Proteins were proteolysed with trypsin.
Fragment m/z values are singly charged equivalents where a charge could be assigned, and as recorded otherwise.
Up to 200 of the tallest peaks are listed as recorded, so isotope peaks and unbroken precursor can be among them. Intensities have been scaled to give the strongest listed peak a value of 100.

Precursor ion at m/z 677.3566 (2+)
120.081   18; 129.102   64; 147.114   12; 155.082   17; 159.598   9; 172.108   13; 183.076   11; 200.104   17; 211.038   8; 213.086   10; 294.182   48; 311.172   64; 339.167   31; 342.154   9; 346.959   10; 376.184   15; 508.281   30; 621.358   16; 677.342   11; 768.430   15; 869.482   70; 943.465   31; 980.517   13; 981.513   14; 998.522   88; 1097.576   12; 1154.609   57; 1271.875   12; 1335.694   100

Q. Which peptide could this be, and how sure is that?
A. QAGVETFLDVFK (prob. 99%)

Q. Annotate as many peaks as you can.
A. 147.114: y1; 294.182: y2; 508.281: y4; 621.358: y5; 768.430: y6; 869.482: y7; 998.522: y8; 1097.576: y9; 1154.609: y10; 200.104: b2; 129.102: y1-H2O; 980.517: y8-H2O; 981.513: y8-NH3; 183.076: b2-NH3; 339.167: b4-NH3; 943.465: b9-H2O; 172.108: a2; 120.081: immonium F

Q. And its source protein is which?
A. Uncharacterized protein LOC113498629 isoform X1 (LOC113498629, A0A7E5W1K6, Trichoplusia ni), residues 221 to 232.

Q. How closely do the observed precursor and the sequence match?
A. The calculated m/z comes out at 677.3561, for an error of +0.8 ppm.

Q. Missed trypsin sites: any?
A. Count: 0.